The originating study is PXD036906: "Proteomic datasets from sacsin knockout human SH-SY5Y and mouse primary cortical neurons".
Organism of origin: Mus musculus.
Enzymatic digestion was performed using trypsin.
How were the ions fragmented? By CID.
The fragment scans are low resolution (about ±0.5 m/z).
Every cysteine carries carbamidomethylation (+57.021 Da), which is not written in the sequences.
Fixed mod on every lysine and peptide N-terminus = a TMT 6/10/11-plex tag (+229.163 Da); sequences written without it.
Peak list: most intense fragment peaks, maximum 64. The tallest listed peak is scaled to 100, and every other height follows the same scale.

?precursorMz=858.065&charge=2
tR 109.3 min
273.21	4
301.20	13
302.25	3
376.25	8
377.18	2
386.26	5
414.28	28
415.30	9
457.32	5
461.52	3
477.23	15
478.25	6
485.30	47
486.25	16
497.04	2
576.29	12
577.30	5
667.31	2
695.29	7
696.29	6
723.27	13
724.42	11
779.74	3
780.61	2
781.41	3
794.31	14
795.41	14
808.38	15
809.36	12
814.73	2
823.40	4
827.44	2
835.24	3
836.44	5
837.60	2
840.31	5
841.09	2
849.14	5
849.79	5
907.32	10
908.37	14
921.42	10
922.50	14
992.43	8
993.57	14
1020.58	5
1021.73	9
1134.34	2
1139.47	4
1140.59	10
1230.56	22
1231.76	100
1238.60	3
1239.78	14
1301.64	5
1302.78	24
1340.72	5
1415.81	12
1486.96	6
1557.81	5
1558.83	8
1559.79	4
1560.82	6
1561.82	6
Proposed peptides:
- ALAPLLLAFVTK, almost certain, 99%
Modified residues: only the fixed ones | Calculated monoisotopic mass: 1714.1163 Da | Intensity explained: 46% | Bonds covered: 10 of 11 | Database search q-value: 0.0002 | Organism: Mus musculus | Observed mass: 1714.115 Da | Residues the ladder does not order: P4-L5
Ions assigned:
a1: 273.21
b1: 301.20
y1: 376.25
y1 13C: 377.18
a2: 386.26
b2: 414.28
b2 13C: 415.30
a3: 457.32
y2: 477.23
y2 13C: 478.25
b3: 485.30
b3 13C: 486.25
y3: 576.29
y3 13C: 577.30
a5: 667.31
b5: 695.29
y4: 723.27
y5: 794.31
b6: 808.38
prec-H2O++: 849.14
y6: 907.32
b7: 921.42
b8: 992.43
y7: 1020.58
b9: 1139.47
y9: 1230.56
b10: 1238.60
y10: 1301.64